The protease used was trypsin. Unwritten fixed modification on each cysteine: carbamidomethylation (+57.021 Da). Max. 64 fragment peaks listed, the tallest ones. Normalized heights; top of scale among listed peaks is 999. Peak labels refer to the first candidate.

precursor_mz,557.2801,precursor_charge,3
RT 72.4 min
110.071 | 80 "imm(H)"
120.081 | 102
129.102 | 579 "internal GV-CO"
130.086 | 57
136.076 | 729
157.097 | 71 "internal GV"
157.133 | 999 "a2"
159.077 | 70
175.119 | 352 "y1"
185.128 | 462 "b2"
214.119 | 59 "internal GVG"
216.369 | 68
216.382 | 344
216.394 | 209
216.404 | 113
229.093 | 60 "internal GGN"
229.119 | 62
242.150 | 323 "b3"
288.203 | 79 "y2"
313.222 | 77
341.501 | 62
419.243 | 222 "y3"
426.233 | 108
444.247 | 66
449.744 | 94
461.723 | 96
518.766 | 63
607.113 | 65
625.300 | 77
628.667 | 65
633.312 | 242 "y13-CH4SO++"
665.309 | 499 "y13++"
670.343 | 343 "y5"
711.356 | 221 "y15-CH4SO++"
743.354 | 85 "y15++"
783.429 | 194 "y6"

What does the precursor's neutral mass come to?
That works out to 1668.818 Da: (m/z − 1.00728) × 3.

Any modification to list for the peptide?
Yes, it has oxidation on M11.

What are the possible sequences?
AIGVGGGGGNM(ox)INHMIR
Estimated probability: 0.99

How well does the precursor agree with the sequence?
From the calculated m/z, 557.2802, an error of -0.2 ppm follows.

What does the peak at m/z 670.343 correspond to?
The peak at m/z 670.343 belongs to y5, i.e. the last 5 residues (NHMIR), charge 1+.

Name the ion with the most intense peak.
m/z 157.133 is due to a2, that is, the first 2 residues (AI), charge 1+, minus CO.